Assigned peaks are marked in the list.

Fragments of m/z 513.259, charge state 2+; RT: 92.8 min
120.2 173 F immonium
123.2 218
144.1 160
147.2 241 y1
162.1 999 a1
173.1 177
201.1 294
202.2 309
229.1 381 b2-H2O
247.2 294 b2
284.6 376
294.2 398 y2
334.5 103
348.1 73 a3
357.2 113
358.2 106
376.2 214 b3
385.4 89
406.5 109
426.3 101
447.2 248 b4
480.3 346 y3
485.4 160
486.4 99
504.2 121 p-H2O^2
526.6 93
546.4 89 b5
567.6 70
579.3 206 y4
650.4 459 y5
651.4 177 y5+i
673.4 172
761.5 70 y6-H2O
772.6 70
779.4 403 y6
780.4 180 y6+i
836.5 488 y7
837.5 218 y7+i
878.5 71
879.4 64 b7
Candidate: [+42.0106]-FGEAVWFK [moderate]
Neutral mass: 1024.503 Da

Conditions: Source organism: Arabidopsis thaliana. Sample details: material: seedlings; time: 10 days old. Proteins were cut into peptides with trypsin. Data were collected on Orbitrap Fusion. Fragment m/z values are accurate only to about 0.5.